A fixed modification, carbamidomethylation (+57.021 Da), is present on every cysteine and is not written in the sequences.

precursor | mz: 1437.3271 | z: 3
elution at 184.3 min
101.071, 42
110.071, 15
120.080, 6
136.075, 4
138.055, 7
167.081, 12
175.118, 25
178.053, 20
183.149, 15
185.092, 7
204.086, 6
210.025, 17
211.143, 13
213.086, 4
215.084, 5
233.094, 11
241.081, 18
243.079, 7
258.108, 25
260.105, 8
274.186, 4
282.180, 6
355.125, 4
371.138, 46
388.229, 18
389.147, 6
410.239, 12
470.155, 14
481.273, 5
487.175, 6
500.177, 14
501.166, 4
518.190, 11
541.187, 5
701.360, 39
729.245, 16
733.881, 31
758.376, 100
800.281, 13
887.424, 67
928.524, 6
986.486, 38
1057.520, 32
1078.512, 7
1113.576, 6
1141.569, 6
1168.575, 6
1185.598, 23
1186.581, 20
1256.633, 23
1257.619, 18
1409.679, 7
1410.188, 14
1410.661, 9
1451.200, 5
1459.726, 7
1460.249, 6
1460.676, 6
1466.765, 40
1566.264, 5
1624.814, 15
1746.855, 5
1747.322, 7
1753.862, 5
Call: EMQENDASM(ox)QNVVFDYLHATAFQGTPLAQAVEGPSENVR
Confidence: probable
Runners-up: none
Modifications: oxidation on M9; Explained intensity: 79%; Cleavages seen: 16 of 38; Precursor neutral mass: 4308.959 Da
Annotation: 101.071 = Imm-Q, 110.071 = Imm-H, 120.080 = Imm-F, 136.075 = Imm-Y, 167.081 = int. PS-H2O, 175.118 = y1, 183.149 = int. PL-CO, 185.092 = int. PS, 211.143 = int. PL, 233.094 = a2, 243.079 = b2-H2O, 258.108 = int. QE, 260.105 = int. MQ, 274.186 = y2, 282.180 = int. PLA, 371.138 = b3-H2O, 388.229 = y3, 389.147 = b3, 410.239 = int. PLAQ, 481.273 = int. PLAQA, 487.175 = int. QEND, 500.177 = b4-H2O, 501.166 = b4-NH3, 518.190 = b4, 701.360 = y6, 729.245 = b6-H2O, 733.881 = y14^2+, 758.376 = y7, 800.281 = b7-H2O, 887.424 = y8, 986.486 = y9, 1057.520 = y10, 1168.575 = y11-NH3, 1185.598 = y11, 1256.633 = y12, 1409.679 = y26^2+, 1410.188 = y26^2+ isotope, 1466.765 = y14, 1624.814 = y16, 1746.855 = y32^2+

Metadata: Organisms in this study: Homo sapiens and Mus musculus. The sample: material: heart; time: adult (90 days); extract: mitochondria-enriched protein extract. Proteins were digested with trypsin. The experiment used Q Exactive as its mass spectrometer.